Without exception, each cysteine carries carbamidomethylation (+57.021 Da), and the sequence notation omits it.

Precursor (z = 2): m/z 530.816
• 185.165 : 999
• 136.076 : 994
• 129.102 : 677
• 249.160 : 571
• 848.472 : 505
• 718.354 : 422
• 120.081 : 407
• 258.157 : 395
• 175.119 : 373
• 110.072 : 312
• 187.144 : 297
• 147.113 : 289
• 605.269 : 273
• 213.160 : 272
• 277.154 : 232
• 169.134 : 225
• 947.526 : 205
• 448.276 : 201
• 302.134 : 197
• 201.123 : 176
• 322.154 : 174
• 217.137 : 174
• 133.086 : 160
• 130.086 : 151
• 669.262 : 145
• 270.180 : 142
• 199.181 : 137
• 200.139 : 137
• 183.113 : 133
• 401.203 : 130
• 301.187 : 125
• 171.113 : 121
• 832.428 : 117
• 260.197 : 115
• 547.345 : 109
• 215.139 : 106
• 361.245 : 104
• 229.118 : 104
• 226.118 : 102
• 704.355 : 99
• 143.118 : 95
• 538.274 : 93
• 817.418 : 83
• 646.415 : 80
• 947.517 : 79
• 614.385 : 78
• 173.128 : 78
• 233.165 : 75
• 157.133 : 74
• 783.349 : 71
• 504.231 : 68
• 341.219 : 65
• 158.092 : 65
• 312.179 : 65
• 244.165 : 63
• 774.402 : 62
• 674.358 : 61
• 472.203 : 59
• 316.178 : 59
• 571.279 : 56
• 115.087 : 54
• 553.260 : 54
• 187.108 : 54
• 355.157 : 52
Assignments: 147.113 = y1, 260.197 = y2, 361.245 = y3, 448.276 = y4, 547.345 = y5, 646.415 = y6, 848.472 = y8, 213.160 = b2, 129.102 = y1-H2O, 130.086 = y1-NH3, 185.165 = a2, 302.134 = internal-VSD, 401.203 = internal-VSDV
First choice: IVSDVVSTLK
Conf.: very high, 99%
Mods: none; Elemental formula: C47H85N11O16; Monoisotopic mass: 1059.6176 Da; Intensity explained: 31%; Bond coverage: 7 of 9; Neutral mass: 1059.617 Da

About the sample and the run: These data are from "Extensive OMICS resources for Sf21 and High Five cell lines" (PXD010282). Species in the dataset: Spodoptera frugiperda and Trichoplusia ni. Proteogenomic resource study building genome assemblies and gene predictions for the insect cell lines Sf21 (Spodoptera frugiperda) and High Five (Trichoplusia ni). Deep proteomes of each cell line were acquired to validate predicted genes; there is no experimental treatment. The peptides come from proteins digested with trypsin. Peaks come from MaxQuant's processed lists, in which most multiply charged fragments are given as 1+.